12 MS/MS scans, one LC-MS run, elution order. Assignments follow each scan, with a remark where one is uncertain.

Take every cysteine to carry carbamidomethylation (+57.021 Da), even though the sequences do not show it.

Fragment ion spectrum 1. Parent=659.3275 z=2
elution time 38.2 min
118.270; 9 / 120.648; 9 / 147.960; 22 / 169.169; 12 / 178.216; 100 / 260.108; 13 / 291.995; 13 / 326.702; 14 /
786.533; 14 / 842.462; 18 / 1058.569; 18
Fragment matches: 842.462 -> y6, 260.108 -> b2
Best candidate: QMSEPLDQK(+114.04)K
Probability correct: 55%
Other possibilities: anything else (confidence 45%)

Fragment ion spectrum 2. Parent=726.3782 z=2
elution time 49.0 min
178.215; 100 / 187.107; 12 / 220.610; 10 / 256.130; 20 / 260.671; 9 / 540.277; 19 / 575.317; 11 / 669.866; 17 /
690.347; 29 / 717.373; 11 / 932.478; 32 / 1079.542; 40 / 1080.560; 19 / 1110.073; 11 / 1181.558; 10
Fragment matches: 575.317 -> y5, 690.347 -> y6, 932.478 -> y7, 1079.542 -> y8, 540.277 -> y8++, 187.107 -> b2, 256.130 -> b3-H2O, 717.373 -> prec-H2O++
Best candidate: VSSVFK(+114.04)DEATVR
Probability correct: 90%
Other possibilities: none
Calculated monoisotopic mass: 1450.7416 Da | Residues the ladder does not order: V1-S2, S3-V4, E8-R12

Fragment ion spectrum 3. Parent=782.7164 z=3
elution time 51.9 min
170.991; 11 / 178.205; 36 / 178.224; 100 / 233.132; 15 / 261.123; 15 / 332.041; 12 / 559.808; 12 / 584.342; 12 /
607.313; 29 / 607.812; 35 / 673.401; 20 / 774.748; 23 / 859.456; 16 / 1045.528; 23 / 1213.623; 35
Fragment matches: 673.401 -> y6, 859.456 -> y8, 1045.528 -> y10, 1213.623 -> y12, 607.313 -> y12++, 261.123 -> b2, 233.132 -> a2, 607.812 -> y12++ isotope
Best candidate: M(+15.99)LAAK(+114.04)SADGSAPAGEGEGVTLQR
Probability correct: 60%
Other possibilities: anything else (confidence 40%)

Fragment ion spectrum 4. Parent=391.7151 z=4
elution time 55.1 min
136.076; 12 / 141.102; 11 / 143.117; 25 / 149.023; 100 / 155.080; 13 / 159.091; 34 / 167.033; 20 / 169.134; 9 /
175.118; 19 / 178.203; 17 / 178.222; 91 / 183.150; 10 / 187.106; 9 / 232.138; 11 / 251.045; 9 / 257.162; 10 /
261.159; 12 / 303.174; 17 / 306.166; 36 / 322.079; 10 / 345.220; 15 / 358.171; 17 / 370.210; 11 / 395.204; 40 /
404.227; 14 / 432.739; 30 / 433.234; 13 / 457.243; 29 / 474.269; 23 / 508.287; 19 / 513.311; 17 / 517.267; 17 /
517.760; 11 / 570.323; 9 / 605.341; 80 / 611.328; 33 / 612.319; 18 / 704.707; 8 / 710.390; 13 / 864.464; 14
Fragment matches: 175.118 -> y1, 232.138 -> y2, 345.220 -> y3, 474.269 -> y4, 611.328 -> y5, 306.166 -> y5++, 710.390 -> y6, 404.227 -> y7++, 864.464 -> y8, 432.739 -> y8++, 457.243 -> y4-NH3, 517.267 -> y9-NH3++, 159.091 -> Imm-W
Best candidate: TK(+114.04)GLWGPVHELGR
Probability correct: 99%
Other possibilities: none
Calculated monoisotopic mass: 1562.8318 Da | Residues the ladder does not order: T1-W5

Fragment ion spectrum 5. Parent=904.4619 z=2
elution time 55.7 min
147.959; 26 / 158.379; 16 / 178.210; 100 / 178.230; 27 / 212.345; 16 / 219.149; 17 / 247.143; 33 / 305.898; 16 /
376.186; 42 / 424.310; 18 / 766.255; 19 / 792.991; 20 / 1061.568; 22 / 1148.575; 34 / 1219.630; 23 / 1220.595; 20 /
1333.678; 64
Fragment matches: 1061.568 -> y8, 1148.575 -> y9, 1219.630 -> y10, 1333.678 -> y11, 247.143 -> b2, 376.186 -> b3, 219.149 -> a2
Best candidate: VFEVNASNLEK(+114.04)QTSK
Probability correct: 80%
Other possibilities: VFEVNASNLEKQTSK(+114.04) (confidence 10%)

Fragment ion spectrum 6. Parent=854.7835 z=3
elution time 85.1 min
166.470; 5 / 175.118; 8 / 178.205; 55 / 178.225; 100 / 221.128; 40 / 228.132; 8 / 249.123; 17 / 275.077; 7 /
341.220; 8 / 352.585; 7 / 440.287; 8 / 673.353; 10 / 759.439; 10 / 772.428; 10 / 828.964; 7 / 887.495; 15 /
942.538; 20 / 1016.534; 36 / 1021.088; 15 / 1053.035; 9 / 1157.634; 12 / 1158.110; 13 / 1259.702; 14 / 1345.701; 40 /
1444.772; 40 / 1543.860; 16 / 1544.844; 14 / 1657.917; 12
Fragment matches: 175.118 -> y1, 759.439 -> y6, 887.495 -> y7, 1016.534 -> y8, 1345.701 -> y10, 673.353 -> y10++, 1444.772 -> y11, 1543.860 -> y12, 772.428 -> y12++, 828.964 -> y13++, 942.538 -> y16++, 1157.634 -> y20++, 249.123 -> b2, 221.128 -> a2, 228.132 -> internal-VGA, 341.220 -> internal-GAVL
Best candidate: TFNCGVGAVLVVSK(+114.04)EQTEQILR
Probability correct: 90%
Other possibilities: none
Calculated monoisotopic mass: 2561.3272 Da | Residues the ladder does not order: T1-F2, N3-V6, G7-V9, S13-K14, T17-L21

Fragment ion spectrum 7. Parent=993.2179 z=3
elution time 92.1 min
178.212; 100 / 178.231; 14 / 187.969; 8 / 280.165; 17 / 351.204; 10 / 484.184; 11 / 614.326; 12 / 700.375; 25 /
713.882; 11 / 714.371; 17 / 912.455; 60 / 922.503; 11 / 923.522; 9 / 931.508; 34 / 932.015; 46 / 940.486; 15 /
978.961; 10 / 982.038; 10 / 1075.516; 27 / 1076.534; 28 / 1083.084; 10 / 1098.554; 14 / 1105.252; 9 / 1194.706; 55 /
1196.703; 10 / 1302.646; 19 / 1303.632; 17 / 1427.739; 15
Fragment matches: 700.375 -> y5, 912.455 -> y7, 1075.516 -> y8, 1302.646 -> y10, 1194.706 -> b11
Best candidate: GILQLDKVDVIPVTAINLYPDGPEK(+114.04)R
Probability correct: 60%
Other possibilities: anything else (confidence 40%)

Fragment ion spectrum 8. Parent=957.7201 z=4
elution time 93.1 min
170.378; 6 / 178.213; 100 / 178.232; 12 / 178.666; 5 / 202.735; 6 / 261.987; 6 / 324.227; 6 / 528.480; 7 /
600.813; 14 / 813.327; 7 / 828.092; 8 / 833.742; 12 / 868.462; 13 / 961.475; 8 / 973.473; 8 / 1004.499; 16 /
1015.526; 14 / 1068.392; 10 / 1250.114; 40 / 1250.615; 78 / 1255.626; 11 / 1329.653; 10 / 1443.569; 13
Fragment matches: 1250.114 -> y21++, 833.742 -> y21+++, 324.227 -> b3, 868.462 -> b8, 1015.526 -> b9, 1329.653 -> b12, 1250.615 -> y21++ isotope
Best candidate: IPLIVCGDFNAEPTEEVYK(+114.04)HFASSSLNLNSAYK
Probability correct: 50%
Other possibilities: IPLIVCGDFNAEPTEEVYKHFASSSLNLNSAYK(+114.04) (confidence 10%); anything else (confidence 40%)

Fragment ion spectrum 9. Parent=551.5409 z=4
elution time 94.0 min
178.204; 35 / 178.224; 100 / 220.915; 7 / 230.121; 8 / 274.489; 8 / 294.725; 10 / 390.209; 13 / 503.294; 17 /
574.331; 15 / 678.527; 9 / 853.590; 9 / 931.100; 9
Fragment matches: 390.209 -> y3, 503.294 -> y4, 574.331 -> y5
Best candidate: MDKVGDALEEVLSK(+114.04)ALSQR
Probability correct: 35%
Other possibilities: MDK(+114.04)VGDALEEVLSKALSQR (confidence 20%); anything else (confidence 45%)

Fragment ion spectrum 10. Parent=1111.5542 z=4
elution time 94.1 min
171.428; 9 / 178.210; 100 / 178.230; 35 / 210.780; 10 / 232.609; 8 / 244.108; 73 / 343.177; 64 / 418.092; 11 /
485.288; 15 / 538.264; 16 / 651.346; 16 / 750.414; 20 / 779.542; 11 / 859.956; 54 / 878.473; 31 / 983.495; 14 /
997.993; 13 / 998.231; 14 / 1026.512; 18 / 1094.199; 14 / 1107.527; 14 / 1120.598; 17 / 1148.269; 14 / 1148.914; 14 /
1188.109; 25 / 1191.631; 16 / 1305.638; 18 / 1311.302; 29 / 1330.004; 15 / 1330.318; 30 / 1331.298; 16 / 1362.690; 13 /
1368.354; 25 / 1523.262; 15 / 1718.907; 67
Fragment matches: 538.264 -> y4, 651.346 -> y5, 750.414 -> y6, 878.473 -> y7, 1718.907 -> y14, 859.956 -> y14++, 1188.109 -> y20++, 244.108 -> b2, 343.177 -> b3
Best candidate: GWVLGPNNYYSFASQQQKPEDTTIPSTELAK(+114.04)QVIEYAR
Probability correct: 90%
Other possibilities: none
Calculated monoisotopic mass: 4442.1819 Da | Residues the ladder does not order: G1-W2, L4-K18, P19-I24, P25-K31, E35-R38

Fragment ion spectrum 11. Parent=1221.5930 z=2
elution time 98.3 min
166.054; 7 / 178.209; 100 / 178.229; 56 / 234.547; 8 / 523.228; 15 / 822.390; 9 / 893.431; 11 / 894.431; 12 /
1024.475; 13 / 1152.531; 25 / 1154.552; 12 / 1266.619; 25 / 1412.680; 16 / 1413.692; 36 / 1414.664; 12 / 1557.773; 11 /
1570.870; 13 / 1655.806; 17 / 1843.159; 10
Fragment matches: 523.228 -> y4, 822.390 -> y6, 893.431 -> y7, 1024.475 -> y8, 1152.531 -> y9, 1412.680 -> y11, 894.431 -> y7 isotope
Best candidate: VSTEEELK(+114.04)FLQMALWSCTR
Probability correct: 90%
Other possibilities: none
Calculated monoisotopic mass: 2441.1719 Da | Residues the ladder does not order: V1-K8, F9-L10, L14-W15, S16-R19

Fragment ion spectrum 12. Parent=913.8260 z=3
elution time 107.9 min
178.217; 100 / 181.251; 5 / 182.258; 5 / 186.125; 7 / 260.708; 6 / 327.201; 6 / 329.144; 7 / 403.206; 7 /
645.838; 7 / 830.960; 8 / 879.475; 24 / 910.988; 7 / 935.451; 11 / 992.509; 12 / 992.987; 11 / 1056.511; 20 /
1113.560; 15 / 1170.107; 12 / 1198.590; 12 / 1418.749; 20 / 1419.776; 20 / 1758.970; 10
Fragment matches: 830.960 -> y12++, 879.475 -> y13++, 329.144 -> b3, 1418.749 -> b12, 1170.107 -> b19++, 186.125 -> a2
Best candidate: NVDLNDVLVPK(+114.04)PFSQFWQPLLR
Probability correct: 60%
Other possibilities: anything else (confidence 40%)

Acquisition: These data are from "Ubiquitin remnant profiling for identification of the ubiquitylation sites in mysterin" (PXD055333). Origin (species): Homo sapiens. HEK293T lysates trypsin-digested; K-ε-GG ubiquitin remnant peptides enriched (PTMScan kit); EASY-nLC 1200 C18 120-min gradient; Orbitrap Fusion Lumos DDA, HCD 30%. Recorded for this sample: strain: HEK293T; material: cells; genotype: mysterin RZ finger mutant (H4509A) overexpression; extract: K-ε-GG ubiquitin remnant peptide enrichment. Protease: trypsin. The instrument in this experiment was Orbitrap Fusion Lumos; ions were fragmented by HCD.